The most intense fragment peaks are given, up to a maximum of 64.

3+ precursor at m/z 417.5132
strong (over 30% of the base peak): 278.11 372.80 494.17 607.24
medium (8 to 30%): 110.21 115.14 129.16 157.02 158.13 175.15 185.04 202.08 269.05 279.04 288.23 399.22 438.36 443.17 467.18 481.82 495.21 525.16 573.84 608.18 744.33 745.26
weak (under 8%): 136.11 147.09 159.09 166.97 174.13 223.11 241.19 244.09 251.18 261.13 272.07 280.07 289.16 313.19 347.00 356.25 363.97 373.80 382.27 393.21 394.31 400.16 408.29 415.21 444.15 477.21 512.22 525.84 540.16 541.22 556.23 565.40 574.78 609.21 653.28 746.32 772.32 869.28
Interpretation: SNSSMHITDCR - confident
Mods: none; Precursor mass error: -0.1 ppm; Explained intensity: 57%; Protein: Ribonuclease pancreatic (RNASE1, P07998); Location: 103-113; Precursor neutral mass: 1249.518 Da; Order taken from the database: S1-N2
Ion assignments: y2 278.11, y5 607.24, y6++ 372.80, y4 494.17, y6 744.33, y1 175.15, y1-H2O 157.02, b2 202.08, b2-NH3 185.04, y5 13C 608.18, y7++ 438.36, y4 13C 495.21, y6 13C 745.26, y9++ 525.16, y8++ 481.82, y3 393.21, a2 174.13, b3-NH3 272.07, y4-NH3 477.21

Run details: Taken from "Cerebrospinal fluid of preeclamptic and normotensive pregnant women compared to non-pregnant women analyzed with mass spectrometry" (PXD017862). Species sampled: Homo sapiens. Conditions of this sample: material: cerebrospinal fluid; clinical group: non-pregnant. The proteins underwent trypsin digestion. Recorded with HCD fragmentation (instrument: Orbitrap Fusion Lumos). Fragment m/z values are accurate only to about 0.5.